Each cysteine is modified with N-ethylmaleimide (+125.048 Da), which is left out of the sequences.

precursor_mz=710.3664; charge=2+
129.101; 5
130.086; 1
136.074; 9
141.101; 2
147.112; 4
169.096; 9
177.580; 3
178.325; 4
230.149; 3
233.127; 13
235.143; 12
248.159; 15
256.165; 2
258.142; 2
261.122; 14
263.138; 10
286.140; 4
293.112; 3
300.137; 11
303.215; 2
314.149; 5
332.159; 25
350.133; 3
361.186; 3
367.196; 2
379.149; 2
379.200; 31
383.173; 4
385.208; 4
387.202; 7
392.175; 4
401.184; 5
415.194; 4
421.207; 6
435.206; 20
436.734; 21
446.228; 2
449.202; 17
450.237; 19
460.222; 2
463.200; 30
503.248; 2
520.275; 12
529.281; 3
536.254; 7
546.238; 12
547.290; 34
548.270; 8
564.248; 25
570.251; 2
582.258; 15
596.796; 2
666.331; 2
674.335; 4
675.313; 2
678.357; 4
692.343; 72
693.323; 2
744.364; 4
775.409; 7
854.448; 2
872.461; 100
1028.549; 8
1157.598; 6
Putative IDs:
- VYEGVPPPYDRK | 0.99
PTMs: none
Molecular formula: C66H98N16O19
Mass error: -0.8 ppm
Explained intensity: 41%
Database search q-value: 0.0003
Neutral mass: 1418.718 Da
Residues whose order the peaks leave open: V1-Y2, P8-D10
Peak annotations:
872.46,y7
379.20,y6-H2O++
436.73,y7++
449.20,b4
235.14,a2
520.28,a5
263.14,b2
136.07,imm(Y)
548.27,b5
1028.55,y9
775.41,y6
1157.60,y10
421.21,a4
129.10,y1-H2O
147.11,y1
678.36,y5
392.18,b3
286.14,EGV internal
350.13,YEG internal
854.45,y7-H2O
303.22,y2
570.25,PPPYD internal
130.09,y1-NH3

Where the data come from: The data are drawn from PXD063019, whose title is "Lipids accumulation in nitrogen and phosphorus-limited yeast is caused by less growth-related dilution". The study covers Yarrowia lipolytica and Rhodotorula toruloides. Experimental condition: strain: IFO0880; material: cells; method: label-free data-dependent acquisition, Orbitrap Fusion Lumos. Cleavage enzyme: trypsin. Precursors were fragmented using HCD.